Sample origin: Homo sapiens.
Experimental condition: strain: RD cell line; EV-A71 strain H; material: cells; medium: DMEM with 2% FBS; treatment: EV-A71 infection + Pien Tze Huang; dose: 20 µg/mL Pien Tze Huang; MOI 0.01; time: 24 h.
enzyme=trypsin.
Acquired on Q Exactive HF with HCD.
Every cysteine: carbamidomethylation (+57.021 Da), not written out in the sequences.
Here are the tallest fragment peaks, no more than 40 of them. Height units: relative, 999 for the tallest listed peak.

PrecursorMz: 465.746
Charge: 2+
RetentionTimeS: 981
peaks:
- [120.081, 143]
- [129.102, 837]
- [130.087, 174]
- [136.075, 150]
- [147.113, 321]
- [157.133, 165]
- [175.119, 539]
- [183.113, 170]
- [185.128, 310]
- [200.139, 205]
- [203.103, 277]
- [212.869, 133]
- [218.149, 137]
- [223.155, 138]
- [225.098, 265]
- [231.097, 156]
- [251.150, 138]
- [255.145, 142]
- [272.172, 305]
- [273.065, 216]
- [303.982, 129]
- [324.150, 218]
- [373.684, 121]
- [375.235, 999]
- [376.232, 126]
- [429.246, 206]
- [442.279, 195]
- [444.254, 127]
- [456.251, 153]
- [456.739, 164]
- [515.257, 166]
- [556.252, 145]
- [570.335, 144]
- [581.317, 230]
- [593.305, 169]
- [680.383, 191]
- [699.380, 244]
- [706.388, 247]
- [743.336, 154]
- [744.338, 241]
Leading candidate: SHLMSTVR [likely]
Fragment matches:
175.12	y1
225.10	b2
375.24	y3
444.25	y4-H2O
456.74	precursor-H2O++
556.25	b5
593.31	y5
706.39	y6